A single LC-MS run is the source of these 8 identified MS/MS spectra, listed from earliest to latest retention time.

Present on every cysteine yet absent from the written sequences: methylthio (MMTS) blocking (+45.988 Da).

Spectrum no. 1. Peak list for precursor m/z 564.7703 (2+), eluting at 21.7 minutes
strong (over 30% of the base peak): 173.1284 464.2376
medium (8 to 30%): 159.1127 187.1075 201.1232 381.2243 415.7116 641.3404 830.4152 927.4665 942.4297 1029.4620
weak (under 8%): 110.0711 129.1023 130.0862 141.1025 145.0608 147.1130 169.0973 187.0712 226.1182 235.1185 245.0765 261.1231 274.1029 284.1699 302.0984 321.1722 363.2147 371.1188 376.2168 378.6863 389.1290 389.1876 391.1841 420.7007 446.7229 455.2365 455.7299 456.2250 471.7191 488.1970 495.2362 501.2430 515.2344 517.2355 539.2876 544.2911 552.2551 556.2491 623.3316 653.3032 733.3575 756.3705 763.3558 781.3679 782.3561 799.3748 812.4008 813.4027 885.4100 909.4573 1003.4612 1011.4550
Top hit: VSGEDPYPHK
Confidence in the match: very high, 99%
Intensity explained: 37%; Backbone bonds with an ion: 9 of 9; Order not shown by the fragments: none
Annotated peaks:
147.1130,y1
284.1699,y2
381.2243,y3
544.2911,y4
641.3404,y5
321.1722,y5 2+
756.3705,y6
378.6863,y6 2+
885.4100,y7
942.4297,y8
471.7191,y8 2+
1029.4620,y9
515.2344,y9 2+
187.1075,b2
488.1970,b5
129.1023,y1-H2O
130.0862,y1-NH3
363.2147,y3-H2O
1011.4550,y9-H2O
169.0973,b2-H2O
226.1182,b3-H2O
159.1127,a2
274.1029,int(SGE)
302.0984,int(GED)
389.1290,int(SGED)
495.2362,int(PYPH)
110.0711,Imm-H

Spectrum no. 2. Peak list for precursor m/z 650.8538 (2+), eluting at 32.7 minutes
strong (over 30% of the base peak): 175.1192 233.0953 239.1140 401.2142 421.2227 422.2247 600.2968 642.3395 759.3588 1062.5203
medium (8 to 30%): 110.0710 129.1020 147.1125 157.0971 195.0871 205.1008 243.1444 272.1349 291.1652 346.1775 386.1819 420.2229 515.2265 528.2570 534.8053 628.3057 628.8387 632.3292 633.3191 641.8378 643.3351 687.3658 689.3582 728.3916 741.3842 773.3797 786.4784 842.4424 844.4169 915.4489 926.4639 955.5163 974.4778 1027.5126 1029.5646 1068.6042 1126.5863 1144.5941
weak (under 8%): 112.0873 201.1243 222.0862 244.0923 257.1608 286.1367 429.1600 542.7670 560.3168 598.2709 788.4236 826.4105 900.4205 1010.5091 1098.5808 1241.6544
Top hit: RDNELIGQTVR
Confidence in the match: very high, 99%
Intensity explained: 28%; Backbone bonds with an ion: 9 of 10; Organism: Rattus norvegicus; Order not shown by the fragments: G7-Q8
Annotated peaks:
175.1192,y1
560.3168,y5
786.4784,y7
1029.5646,y9
1144.5941,y10
272.1349,b2
386.1819,b3
515.2265,b4
628.3057,b5
741.3842,b6
926.4639,b8
1027.5126,b9
1126.5863,b10
257.1608,y2-NH3
641.8378,precursor-H2O 2+
642.3395,precursor-NH3 2+
112.0873,Imm-R-NH3
Another precursor seems to contribute: THFAASVADPER (2+), giving b2 239.1140, y3 401.2142, b5 528.2570, y7 773.3797, y8 844.4169, b9 900.4205, y9 915.4489, y10 1062.5203

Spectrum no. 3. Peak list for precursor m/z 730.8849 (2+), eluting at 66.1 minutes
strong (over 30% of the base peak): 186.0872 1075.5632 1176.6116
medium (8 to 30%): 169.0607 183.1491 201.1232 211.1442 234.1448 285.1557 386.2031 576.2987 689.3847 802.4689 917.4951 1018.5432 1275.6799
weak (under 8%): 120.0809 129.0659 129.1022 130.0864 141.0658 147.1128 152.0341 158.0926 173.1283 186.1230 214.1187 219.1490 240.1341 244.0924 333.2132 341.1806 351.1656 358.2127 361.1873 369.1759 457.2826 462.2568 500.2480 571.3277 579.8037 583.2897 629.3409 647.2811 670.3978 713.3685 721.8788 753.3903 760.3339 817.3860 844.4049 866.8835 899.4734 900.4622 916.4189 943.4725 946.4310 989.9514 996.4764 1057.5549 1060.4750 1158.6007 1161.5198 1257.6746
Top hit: GQVTGTDLINEVSK
Confidence in the match: very high, 99%
Intensity explained: 74%; Backbone bonds with an ion: 12 of 13; Organism: Rattus norvegicus; Order not shown by the fragments: G1-Q2
Annotated peaks:
147.1128,y1
234.1448,y2
333.2132,y3
462.2568,y4
576.2987,y5
689.3847,y6
802.4689,y7
917.4951,y8
1018.5432,y9
1075.5632,y10
1176.6116,y11
1275.6799,y12
186.0872,b2
285.1557,b3
386.2031,b4
129.1022,y1-H2O
130.0864,y1-NH3
900.4622,y8-NH3
1057.5549,y10-H2O
1158.6007,y11-H2O
579.8037,y11-H2O 2+
1257.6746,y12-H2O
629.3409,y12-H2O 2+
169.0607,b2-NH3
369.1759,b4-NH3
158.0926,a2
721.8788,precursor-H2O 2+
173.1283,int(VT-CO)
201.1232,int(VT)
244.0924,int(NE)

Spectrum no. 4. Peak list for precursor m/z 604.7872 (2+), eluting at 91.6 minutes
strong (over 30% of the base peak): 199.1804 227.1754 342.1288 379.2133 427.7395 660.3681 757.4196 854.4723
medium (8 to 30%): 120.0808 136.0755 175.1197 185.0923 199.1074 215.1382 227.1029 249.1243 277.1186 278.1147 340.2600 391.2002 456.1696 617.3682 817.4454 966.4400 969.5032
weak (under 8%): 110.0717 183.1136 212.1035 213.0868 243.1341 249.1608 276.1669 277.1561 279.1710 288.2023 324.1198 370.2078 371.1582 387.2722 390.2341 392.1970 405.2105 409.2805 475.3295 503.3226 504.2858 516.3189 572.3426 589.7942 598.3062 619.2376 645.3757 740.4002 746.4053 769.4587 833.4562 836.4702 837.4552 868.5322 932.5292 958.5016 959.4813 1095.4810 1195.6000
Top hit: LECADLLETR
Confidence in the match: high, 90%
Intensity explained: 8%; Backbone bonds with an ion: 7 of 9; Organism: Rattus norvegicus; Order not shown by the fragments: D5-L7
Annotated peaks:
175.1197,y1
276.1669,y2
405.2105,y3
746.4053,y6
817.4454,y7
966.4400,y8
1095.4810,y9
243.1341,b2
215.1382,a2
Another precursor seems to contribute: LLIYNPEDPPGSEVLR (3+), giving b2 227.1754, y2 288.2023, b3 340.2600, y3 387.2722, b4 503.3226, y4 516.3189, b5 617.3682, y6 660.3681, y7 757.4196, y8 854.4723, y9 969.5032, y11 1195.6000

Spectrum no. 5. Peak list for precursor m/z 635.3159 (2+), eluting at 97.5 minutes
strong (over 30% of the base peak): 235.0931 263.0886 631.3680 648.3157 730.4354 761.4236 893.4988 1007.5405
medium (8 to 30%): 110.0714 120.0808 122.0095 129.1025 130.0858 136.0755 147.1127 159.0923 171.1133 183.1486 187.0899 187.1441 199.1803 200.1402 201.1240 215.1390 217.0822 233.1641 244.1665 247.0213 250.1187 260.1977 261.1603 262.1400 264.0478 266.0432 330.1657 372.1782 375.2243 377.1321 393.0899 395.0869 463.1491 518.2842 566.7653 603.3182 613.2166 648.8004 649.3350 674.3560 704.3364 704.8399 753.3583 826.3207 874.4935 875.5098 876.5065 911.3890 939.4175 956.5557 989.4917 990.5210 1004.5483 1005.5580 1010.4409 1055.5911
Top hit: CLNYVLEELK
Confidence in the match: very high, 99%
Intensity explained: 41%; Backbone bonds with an ion: 7 of 9; Organism: Rattus norvegicus; Order not shown by the fragments: C1-L2
Annotated peaks:
147.1127,y1
260.1977,y2
518.2842,y4
631.3680,y5
730.4354,y6
893.4988,y7
1007.5405,y8
263.0886,b2
377.1321,b3
1010.4409,b8
129.1025,y1-H2O
130.0858,y1-NH3
990.5210,y8-NH3
122.0095,a1
235.0931,a2
372.1782,int(LEE)
136.0755,Imm-Y

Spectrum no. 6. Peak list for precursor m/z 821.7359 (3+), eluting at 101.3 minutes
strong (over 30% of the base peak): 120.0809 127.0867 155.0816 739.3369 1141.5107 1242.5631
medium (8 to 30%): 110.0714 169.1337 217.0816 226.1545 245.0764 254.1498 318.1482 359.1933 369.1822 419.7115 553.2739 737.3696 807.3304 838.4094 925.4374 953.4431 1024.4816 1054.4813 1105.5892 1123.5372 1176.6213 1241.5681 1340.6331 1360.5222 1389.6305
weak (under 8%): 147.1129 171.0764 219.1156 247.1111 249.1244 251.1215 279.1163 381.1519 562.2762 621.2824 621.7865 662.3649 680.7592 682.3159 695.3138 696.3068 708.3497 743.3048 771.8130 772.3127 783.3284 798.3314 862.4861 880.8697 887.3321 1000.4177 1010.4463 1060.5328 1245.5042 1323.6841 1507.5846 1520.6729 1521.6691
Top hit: DEVTCVGHIIGAVVADTPEHAQR
Confidence in the match: high, 90%
Intensity explained: 23%; Backbone bonds with an ion: 10 of 22; Organism: Rattus norvegicus; Order not shown by the fragments: D1-E2, T4-H8, I10-A12, P18-R23
Annotated peaks:
737.3696,y6
369.1822,y6 2+
838.4094,y7
419.7115,y7 2+
953.4431,y8
1024.4816,y9
1123.5372,y10
562.2762,y10 2+
1060.5328,y20 2+
245.0764,b2
887.3321,b8
1000.4177,b9
1241.5681,b12
621.2824,b12 2+
1340.6331,b13
553.2739,y10-H2O 2+
217.0816,a2
110.0714,Imm-H
621.7865,b12 2+ M+1

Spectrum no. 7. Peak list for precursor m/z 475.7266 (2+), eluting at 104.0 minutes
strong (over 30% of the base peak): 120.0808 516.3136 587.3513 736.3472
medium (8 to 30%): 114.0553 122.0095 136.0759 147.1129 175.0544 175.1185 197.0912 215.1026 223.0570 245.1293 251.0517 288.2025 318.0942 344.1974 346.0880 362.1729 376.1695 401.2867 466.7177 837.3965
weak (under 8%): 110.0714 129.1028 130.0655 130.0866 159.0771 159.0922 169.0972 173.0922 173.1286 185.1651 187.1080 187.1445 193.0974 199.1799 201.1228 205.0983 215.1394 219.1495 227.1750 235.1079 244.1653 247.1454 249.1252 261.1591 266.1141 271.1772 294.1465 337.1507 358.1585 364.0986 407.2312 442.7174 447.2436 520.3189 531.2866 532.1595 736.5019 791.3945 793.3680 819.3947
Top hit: [Acetyl]-ATCADILR
Confidence in the match: very high, 99%
Intensity explained: 55%; Backbone bonds with an ion: 7 of 7; Organism: Rattus norvegicus; Order not shown by the fragments: none
Annotated peaks:
175.1185,y1
288.2025,y2
401.2867,y3
516.3136,y4
587.3513,y5
736.3472,y6
837.3965,y7
114.0553,b1
215.1026,b2
364.0986,b3
271.1772,y2-NH3
197.0912,b2-H2O
346.0880,b3-H2O
187.1080,a2
466.7177,precursor-H2O 2+
199.1799,int(IL-CO)
223.0570,int(TC-CO)
227.1750,int(IL)
251.0517,int(TC)

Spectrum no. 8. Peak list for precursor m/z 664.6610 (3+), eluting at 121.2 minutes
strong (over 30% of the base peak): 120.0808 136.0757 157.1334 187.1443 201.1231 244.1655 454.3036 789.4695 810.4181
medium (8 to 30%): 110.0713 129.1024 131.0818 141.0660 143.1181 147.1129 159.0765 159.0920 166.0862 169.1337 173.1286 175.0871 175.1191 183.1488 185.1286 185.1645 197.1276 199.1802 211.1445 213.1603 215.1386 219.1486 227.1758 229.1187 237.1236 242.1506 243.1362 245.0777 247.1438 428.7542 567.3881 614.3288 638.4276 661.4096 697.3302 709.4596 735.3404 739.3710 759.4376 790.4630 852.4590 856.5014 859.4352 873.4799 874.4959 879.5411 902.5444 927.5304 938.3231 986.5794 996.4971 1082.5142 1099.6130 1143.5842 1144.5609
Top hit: GTDECAIESIAM[Oxidation]AAIPIPK
Confidence in the match: high, 90%
Intensity explained: 21%; Backbone bonds with an ion: 9 of 18; Organism: Rattus norvegicus; Order not shown by the fragments: G1-T2, D3-I10, P16-I17
Annotated peaks:
147.1129,y1
244.1655,y2
454.3036,y4
567.3881,y5
638.4276,y6
709.4596,y7
856.5014,y8
428.7542,y8 2+
927.5304,y9
159.0765,b2
129.1024,y1-H2O
141.0660,b2-H2O
131.0818,a2

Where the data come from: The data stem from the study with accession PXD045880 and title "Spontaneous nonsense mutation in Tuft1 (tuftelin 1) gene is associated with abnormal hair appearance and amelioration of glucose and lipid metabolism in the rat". The sample was obtained from Rattus norvegicus. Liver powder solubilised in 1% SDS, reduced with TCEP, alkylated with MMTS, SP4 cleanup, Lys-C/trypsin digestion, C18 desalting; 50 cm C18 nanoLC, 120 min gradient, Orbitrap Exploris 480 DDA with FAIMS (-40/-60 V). Sample details: strain: BXH6 recombinant inbred; material: liver; genotype: wild type. The proteins underwent trypsin digestion. Recorded with HCD fragmentation (instrument: Orbitrap Exploris 480).